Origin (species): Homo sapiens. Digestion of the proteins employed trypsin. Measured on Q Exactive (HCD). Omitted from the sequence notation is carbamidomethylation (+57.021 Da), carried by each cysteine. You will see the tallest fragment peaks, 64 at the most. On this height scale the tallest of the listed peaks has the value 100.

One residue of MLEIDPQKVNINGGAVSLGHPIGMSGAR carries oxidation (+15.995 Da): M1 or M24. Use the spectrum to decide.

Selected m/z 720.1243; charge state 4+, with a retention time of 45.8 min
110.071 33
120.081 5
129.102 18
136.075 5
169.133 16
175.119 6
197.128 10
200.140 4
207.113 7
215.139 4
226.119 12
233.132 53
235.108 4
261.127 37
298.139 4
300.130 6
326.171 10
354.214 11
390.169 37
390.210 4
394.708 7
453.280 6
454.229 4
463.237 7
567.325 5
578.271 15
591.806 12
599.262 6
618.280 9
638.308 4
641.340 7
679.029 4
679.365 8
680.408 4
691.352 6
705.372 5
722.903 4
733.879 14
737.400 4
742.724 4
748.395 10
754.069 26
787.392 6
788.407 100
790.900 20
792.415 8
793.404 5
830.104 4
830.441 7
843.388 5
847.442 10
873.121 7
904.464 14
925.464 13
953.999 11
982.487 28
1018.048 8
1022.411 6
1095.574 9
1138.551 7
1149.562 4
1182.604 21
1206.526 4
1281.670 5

Ion evidence (b2 at 261.127, b3 at 390.169 and y8 at 788.407) fits M1, not M24. The site is M1, that is, M[+15.9949]LEIDPQKVNINGGAVSLGHPIGMSGAR.

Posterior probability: 99%
Identified fragments: Imm-H at 110.071, y1 at 175.119, b2-CH4SO at 197.128, int. PQ at 226.119, a2 at 233.132, b2 at 261.127, int. NGGA at 300.130, b3-CH4SO at 326.171, int. PQK at 354.214, b3 at 390.169, y4 at 390.210, y8++ at 394.708, int. PQKV at 453.280, y9-H2O++ at 454.229, y9++ at 463.237, int. PQKVN at 567.325, y6 at 578.271, y12++ at 591.806, b5 at 618.280, y13++ at 641.340, y21+++ at 679.029, y21+++ M+1 at 679.365, int. PQKVNI at 680.408, y7 at 691.352, y15++ at 705.372, y16++ at 733.879, y23+++ at 754.069, y8 at 788.407, y17++ at 790.900, y24+++ at 792.415, b7 at 843.388, y18++ at 847.442, y26+++ at 873.121, y19++ at 904.464, y9 at 925.464, y20++ at 953.999, y10 at 982.487, y21++ at 1018.048, y11 at 1095.574, y12 at 1182.604, y13 at 1281.670